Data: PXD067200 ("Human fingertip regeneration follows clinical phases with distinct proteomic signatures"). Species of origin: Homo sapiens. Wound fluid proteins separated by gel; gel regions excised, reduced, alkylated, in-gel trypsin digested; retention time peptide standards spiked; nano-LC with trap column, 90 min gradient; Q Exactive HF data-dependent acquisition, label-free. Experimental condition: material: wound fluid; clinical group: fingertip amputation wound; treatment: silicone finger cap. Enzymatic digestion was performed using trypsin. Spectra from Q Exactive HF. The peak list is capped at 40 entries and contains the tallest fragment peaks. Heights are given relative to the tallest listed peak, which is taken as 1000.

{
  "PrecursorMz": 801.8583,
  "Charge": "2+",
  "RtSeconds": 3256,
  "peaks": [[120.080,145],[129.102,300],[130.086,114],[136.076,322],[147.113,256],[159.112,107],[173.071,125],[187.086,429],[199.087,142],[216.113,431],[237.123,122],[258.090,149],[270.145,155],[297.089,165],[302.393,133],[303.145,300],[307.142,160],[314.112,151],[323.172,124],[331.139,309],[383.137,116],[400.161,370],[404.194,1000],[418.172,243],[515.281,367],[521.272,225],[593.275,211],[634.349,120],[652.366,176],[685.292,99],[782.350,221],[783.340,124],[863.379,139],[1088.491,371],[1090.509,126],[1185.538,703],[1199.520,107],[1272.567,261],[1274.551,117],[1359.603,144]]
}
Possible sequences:
1. [+57.0215]-WSSPPQC[+57.0215]EGLPC[+57.0215]K [80%]
Observed mass: 1601.702 Da
Explained peaks: y3 (404.194), y10 (1185.538), a1 (216.113), y9 (1088.491), b3-H2O (400.161), b2 (331.139), y1-H2O (129.102), a2 (303.145), y11 (1272.567), y1 (147.113), b3 (418.172), y10²⁺ (593.275), y2 (307.142), PC[+57.0215] internal (258.090), y12 (1359.603), y7 (863.379), PPQ internal (323.172), y1-NH3 (130.086), b10 (1199.520)